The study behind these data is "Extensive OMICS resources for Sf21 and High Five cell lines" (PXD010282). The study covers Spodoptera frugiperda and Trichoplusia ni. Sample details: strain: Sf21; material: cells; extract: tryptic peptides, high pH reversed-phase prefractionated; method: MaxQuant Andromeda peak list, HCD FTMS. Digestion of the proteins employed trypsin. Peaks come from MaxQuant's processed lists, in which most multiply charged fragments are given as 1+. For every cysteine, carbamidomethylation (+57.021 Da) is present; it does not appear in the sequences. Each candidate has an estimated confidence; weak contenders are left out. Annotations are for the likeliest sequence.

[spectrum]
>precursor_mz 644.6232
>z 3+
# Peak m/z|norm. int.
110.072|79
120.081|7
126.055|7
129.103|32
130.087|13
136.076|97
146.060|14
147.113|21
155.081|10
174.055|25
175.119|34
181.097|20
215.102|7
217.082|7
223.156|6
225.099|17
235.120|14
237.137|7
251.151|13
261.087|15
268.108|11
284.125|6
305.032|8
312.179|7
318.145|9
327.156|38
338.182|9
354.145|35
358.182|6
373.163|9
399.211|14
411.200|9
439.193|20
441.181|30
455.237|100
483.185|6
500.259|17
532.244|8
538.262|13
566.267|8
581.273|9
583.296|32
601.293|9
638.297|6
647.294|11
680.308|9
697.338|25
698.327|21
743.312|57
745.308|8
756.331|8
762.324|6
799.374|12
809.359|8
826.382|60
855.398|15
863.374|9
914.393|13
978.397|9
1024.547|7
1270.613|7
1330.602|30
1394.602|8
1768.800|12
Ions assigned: immonium H 110.072 | immonium Y 136.076 | y1 175.119 | b2 215.102 | b3-H2O 284.125 | y2 312.179 | internal PGY 318.145 | y3 399.211 | internal N(deam)SVH 439.193 | y4 500.259 | internal PGYVD 532.244 | b5 538.262 | y5-CH4SO 583.296 | y5 647.294 | y6-CH4SO 698.327 | y6 762.324 | y7-CH4SO 799.374 | b8 855.398 | y7 863.374 | y8-CH4SO 914.393 | y8 978.397 | y12-CH4SO 1330.602 | y12 1394.602 | y16-CH4SO 1768.800
First choice: VN(deam)SVHPGYVDTDM(ox)TSHR (secure)
Formula: C80H122N24O30S; Calculated monoisotopic mass: 1930.8479 Da; Backbone bonds with an ion: 11 of 16; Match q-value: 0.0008; Neutral mass: 1930.848 Da; Residues the ladder does not order: V1-N2, S3-H5, P6-Y8